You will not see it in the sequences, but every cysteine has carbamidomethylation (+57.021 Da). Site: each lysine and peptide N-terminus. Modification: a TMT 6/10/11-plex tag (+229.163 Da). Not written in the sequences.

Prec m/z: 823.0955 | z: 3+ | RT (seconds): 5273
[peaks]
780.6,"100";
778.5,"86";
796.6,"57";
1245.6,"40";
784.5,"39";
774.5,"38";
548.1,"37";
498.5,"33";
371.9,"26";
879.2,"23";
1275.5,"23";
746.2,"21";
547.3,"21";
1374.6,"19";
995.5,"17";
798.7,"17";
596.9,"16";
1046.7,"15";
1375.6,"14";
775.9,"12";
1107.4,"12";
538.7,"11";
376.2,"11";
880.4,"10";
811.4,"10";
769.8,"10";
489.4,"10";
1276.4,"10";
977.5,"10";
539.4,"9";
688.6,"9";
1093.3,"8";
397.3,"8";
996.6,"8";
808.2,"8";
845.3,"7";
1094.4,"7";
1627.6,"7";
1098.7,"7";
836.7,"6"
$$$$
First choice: SMGTGDTPGLEVPSS[Phospho]PLRK
ID confidence: good
Not ruled out: SMGTGDTPGLEVPS[Phospho]SPLRK - speculative
These differ only in where the modification sits.
PTMs: phosphorylation on S15
Formula: C97[13C]8H178N25[15N]2O36PS
Precursor error: +2.1 ppm
Explained intensity: 51%
Source protein: Zinc finger C3HC-type protein 1 (ZC3HC1, Q86WB0)
Protein's organism: Homo sapiens
Measured neutral mass: 2466.265 Da
What each peak is (top candidate): 376.2 is y1 | 371.9 is y4++ | 547.3 is y7++ | 845.3 is y13++ | 778.5 is b6 | 879.2 is b7 | 1275.5 is b11 | 1374.6 is b12 | 1046.7 is b18++ | 811.4 is y5-H3PO4 | 995.5 is y7-H3PO4 | 548.1 is y8-H3PO4++ | 796.6 is y13-H3PO4++ | 836.7 is y13-H2O++ | 1627.6 is b15-H3PO4 | 746.2 is y11++ or y12-H3PO4++ | 880.4 is b7 isotope | 1276.4 is b11 isotope | 1375.6 is b12 isotope

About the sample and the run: Sample: Homo sapiens. Sample conditions: strain: HEK293T; material: cells; extract: phosphopeptide enrichment (Fe-NTA); fraction: 1. Proteins were digested with trypsin. How were the spectra acquired? On Orbitrap Fusion Lumos, using CID. Fragment masses are of low resolution, good to about 0.5 m/z.